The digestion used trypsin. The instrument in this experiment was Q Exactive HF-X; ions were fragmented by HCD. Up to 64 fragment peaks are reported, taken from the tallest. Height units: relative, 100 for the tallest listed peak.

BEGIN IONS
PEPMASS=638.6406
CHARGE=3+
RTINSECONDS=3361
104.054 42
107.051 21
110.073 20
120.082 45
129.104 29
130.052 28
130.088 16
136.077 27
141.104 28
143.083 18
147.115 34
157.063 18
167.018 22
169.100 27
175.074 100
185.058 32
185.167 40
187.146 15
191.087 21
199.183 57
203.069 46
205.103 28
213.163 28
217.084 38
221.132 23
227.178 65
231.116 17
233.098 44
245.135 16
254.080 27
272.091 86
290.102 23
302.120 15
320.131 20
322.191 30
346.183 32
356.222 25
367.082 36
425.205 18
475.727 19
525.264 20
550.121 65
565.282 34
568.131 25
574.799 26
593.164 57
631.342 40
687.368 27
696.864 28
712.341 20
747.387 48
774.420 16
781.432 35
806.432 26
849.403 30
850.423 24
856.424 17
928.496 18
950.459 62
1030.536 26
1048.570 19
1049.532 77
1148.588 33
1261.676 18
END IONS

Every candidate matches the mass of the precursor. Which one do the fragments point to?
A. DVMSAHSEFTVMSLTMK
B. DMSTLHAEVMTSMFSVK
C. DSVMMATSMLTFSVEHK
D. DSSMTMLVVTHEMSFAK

Answer: D

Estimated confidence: very strong, 99%
Matched peaks: y1 at 147.115, y6 at 712.341, y7 at 849.403, y7 2+ at 425.205, y8 at 950.459, y8 2+ at 475.727, y9 2+ at 525.264, y10 at 1148.588, y10 2+ at 574.799, y11 at 1261.676, y11 2+ at 631.342, y12 2+ at 696.864, y13 2+ at 747.387, y15 2+ at 856.424, b2 at 203.069, b3 at 290.102, y1-H2O at 129.104, y1-NH3 at 130.088, y5-H2O at 565.282, b2-H2O at 185.058, b3-H2O at 272.091, a2 at 175.074, int(LV-CO) at 185.167, int(MT-CO) at 205.103, int(LV) at 213.163, int(MT) at 233.098, int(ML) at 245.135, int(SMT-H2O) at 302.120, int(SMT) at 320.131, int(TML) at 346.183, imm M at 104.054, imm H at 110.073, imm F at 120.082